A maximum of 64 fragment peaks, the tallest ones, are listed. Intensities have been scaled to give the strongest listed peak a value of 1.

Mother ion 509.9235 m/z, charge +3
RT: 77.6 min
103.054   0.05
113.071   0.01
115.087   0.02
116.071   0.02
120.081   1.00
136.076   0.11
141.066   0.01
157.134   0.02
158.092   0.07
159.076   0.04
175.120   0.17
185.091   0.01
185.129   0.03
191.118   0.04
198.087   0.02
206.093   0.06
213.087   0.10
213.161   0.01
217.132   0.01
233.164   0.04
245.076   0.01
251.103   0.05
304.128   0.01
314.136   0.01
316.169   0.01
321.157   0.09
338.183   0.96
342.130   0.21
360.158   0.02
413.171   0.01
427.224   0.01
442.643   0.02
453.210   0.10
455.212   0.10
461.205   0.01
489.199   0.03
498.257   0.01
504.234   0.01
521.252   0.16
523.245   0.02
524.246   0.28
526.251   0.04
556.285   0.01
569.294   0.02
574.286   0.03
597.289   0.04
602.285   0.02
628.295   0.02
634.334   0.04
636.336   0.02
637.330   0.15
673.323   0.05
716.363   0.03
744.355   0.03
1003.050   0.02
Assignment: FPDELAAFLADYR (prob. 0.99)
Theoretical neutral mass: 1526.7405 Da
Error: +5.3 ppm
Explained intensity: 83%
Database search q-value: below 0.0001
Protein match: NAD(P)H-dependent oxidoreductase (FUT82_05885, A0A0B7GUS3)
Position in protein: 106-118
Order not shown by the fragments: F1-D3
Annotated peaks:
mz,ion
120.081,Imm-F
136.076,Imm-Y
157.134,internal LA-CO
158.092,y1-NH3
175.120,y1
185.091,internal PD-CO
185.129,internal LA
213.087,internal PD
217.132,a2
245.076,internal DE
321.157,y2-NH3
338.183,y2
342.130,internal PDE
360.158,b3
453.210,y3
455.212,internal PDEL
461.205,a4
489.199,b4
524.246,y4
526.251,internal PDELA
574.286,a5
597.289,internal PDELAA
602.285,b5
637.330,y5
673.323,b6
716.363,a7
744.355,b7

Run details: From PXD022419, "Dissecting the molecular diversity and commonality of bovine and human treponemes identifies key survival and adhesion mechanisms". Experimental condition: material: cell pellet. Protein digestion was performed with trypsin. The data come from Q Exactive.